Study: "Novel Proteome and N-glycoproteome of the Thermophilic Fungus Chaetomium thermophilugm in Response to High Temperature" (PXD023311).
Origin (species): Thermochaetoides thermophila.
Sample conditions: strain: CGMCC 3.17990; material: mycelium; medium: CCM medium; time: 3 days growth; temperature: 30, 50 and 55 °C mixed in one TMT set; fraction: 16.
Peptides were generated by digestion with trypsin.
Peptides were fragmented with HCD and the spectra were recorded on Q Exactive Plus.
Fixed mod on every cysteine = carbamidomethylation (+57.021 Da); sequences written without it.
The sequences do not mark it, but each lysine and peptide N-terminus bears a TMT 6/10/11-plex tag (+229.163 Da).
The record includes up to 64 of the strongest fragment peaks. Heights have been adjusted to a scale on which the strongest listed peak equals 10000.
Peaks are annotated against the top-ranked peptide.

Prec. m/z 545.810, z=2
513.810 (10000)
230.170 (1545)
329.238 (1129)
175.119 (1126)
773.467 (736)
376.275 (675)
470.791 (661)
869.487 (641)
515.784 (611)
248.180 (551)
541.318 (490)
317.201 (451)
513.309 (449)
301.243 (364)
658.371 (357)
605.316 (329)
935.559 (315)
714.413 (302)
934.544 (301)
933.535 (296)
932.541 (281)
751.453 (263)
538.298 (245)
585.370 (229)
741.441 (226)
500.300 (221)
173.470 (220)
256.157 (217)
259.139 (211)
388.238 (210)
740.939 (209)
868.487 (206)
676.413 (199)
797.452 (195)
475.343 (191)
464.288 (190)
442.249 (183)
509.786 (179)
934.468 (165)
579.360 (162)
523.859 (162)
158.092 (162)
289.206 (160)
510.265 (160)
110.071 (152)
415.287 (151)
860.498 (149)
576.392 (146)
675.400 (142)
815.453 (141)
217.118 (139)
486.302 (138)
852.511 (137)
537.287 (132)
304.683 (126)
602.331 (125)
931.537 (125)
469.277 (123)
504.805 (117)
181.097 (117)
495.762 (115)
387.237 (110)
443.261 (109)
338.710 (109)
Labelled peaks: 175.119 -> y1+; 486.302 -> y4+; 585.370 -> y5+; 714.413 -> y6+; 605.316 -> b3+; 815.453 -> b5+; 158.092 -> y1-NH3+; 259.139 -> y2-NH3+; 469.277 -> y4-NH3+; 442.249 -> b2-CH4SO+; 541.318 -> b3-CH4SO+; 751.453 -> b5-CH4SO+; 513.810 -> parent-CH4SO++; 230.170 -> cleaved tag
Match: M[+15.9949]EVPLTR [0.90]
Modified residues: oxidation on M1
Protein: Nitrilase-like protein (CTHT_0045700, G0S9F5)
Residues: 231-237
Neutral mass: 1089.605 Da
Residues the ladder does not order: P4-L5